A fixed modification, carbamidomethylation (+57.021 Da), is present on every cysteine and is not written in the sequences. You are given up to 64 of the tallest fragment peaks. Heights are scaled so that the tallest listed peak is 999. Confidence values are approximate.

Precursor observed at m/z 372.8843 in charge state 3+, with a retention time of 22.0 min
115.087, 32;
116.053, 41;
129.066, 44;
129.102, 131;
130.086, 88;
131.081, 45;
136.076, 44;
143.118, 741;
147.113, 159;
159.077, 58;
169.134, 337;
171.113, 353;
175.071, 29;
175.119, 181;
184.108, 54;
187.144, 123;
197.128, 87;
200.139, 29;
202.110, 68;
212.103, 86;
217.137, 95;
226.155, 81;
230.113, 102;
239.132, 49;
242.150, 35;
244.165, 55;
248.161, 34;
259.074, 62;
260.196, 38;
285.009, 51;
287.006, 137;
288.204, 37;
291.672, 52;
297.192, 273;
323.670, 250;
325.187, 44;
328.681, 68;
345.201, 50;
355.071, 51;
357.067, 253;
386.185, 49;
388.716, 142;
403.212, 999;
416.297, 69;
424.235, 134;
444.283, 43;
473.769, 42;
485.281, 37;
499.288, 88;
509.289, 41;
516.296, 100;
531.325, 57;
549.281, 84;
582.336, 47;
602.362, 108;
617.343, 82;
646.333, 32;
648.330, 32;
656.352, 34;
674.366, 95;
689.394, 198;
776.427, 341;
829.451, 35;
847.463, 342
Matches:
* VAVASSADRIK (confident)
PTMs: none | Elemental formula: C47H85N15O16 | Monoisotopic mass: 1115.6299 Da | Precursor mass error: +1.1 ppm | Bond coverage: 10 of 10 | Residues the ladder does not order: none
Marked peaks:
| m/z | ion |
|---|---|
| 147.113 | y(1)+ |
| 260.196 | y(2)+ |
| 416.297 | y(3)+ |
| 531.325 | y(4)+ |
| 602.362 | y(5)+ |
| 689.394 | y(6)+ |
| 345.201 | y(6)++ |
| 776.427 | y(7)+ |
| 388.716 | y(7)++ |
| 847.463 | y(8)+ |
| 424.235 | y(8)++ |
| 473.769 | y(9)++ |
| 509.289 | y(10)++ |
| 171.113 | b(2)+ |
| 129.102 | y(1)-H2O+ |
| 130.086 | y(1)-NH3+ |
| 200.139 | y(3)-NH3++ |
| 829.451 | y(8)-H2O+ |
| 143.118 | a(2)+ |
| 242.150 | internal-AVA |

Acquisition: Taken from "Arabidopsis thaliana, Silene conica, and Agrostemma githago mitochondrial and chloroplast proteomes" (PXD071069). Percoll-gradient chloroplasts from rosette leaves; lysis with PreOmics iST buffer, S-trap trypsin digestion; nanoLC (EASY-nLC 1200, Aurora 25 cm C18, 160 min gradient) on Q Exactive HF, positive ESI, data-dependent top-12 MS/MS; label-free quantification. Sample conditions: organism: Arabidopsis thaliana; strain: Col-0; material: purified chloroplasts from rosette leaves; time: about 9 weeks after sowing; medium: potting mix, short day (10 h light); extract: PreOmics iST lysis, S-trap tryptic digest. Digestion protease: trypsin. Mass spectrometer: Q Exactive HF. Fragmentation method: HCD.